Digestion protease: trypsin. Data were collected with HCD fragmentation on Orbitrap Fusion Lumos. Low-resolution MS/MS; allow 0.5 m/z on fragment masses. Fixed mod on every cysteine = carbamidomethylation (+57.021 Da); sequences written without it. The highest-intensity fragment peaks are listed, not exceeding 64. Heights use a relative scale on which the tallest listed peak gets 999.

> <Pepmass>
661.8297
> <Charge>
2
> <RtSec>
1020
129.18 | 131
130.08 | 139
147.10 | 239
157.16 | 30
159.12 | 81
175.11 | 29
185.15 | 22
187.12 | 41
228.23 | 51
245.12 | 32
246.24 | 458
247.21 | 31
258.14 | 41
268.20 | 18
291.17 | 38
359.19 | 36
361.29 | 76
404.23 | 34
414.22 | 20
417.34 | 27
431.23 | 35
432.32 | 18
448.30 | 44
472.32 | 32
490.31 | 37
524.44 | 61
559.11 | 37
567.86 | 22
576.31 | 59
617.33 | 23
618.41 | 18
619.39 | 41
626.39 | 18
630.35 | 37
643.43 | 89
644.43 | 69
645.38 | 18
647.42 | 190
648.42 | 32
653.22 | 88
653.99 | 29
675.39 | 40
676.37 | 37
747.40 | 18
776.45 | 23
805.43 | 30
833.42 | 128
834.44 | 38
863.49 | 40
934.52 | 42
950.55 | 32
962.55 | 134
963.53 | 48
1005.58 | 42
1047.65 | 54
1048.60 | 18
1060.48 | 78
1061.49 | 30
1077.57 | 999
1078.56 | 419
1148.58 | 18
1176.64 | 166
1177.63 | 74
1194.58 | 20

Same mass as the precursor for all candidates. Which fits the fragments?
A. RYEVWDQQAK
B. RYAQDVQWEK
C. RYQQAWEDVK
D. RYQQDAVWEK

Option C: RYQQAWEDVK.

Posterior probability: 0.99
Interpreted peaks: 129.18 [a1 or y1-H2O], 130.08 [y1-NH3], 147.10 [y1], 159.12 [imm. W], 228.23 [y2-H2O], 246.24 [y2], 361.29 [y3], 431.23 [b3-NH3], 448.30 [b3], 472.32 [y4-H2O], 490.31 [y4], 576.31 [b4], 619.39 [a5], 630.35 [b5-NH3], 647.42 [b5], 648.42 [b5 13C], 653.22 [parent-H2O 2+], 747.40 [y6], 833.42 [b6], 834.44 [b6 13C], 934.52 [a7], 962.55 [b7], 963.53 [b7 13C], 1060.48 [b8-NH3], 1061.49 [b8-NH3 13C], 1077.57 [b8], 1078.56 [b8 13C], 1176.64 [b9], 1177.63 [b9 13C]